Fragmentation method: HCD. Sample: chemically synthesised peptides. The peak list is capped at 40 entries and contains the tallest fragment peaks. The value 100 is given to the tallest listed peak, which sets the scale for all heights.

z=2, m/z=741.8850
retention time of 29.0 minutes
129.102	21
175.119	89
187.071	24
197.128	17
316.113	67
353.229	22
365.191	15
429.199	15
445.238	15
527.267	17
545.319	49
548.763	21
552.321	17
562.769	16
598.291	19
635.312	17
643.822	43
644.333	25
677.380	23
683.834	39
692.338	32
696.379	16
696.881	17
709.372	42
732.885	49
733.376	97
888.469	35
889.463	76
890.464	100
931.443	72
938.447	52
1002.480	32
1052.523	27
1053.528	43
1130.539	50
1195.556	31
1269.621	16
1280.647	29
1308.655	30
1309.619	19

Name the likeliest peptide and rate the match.
- VPRQAPC(cam)EWAIR - 0.99

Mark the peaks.
175.119  y1+ +R
545.319  y4+ +WAI
931.443  y7+ +PC(cam)E
1002.480  y8+ +A
1130.539  y9+ +Q
643.822  y10++ +R
197.128  b2+ +VP
353.229  b3+ +R
552.321  b5+ +QA
938.447  b8+ +PC(cam)E
562.769  b9++ +W
1195.556  b10+ +A
598.291  b10++
1308.655  b11+ +I
1269.621  y10-NH3+
635.312  y10-NH3++
683.834  y11-NH3++
1280.647  a11+
732.885  p-H2O++
733.376  p-NH3++

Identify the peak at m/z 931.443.
m/z 931.443 = y7+; the last 7 residues (PCEWAIR), charge 1+.

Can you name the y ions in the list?
y1, y4, y7, y8, y9 and y10.

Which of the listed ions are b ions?
b2, b3, b5, b8, b9, b10 and b11.

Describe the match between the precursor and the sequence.
Calculation gives m/z 741.8854, hence an error of -0.5 ppm.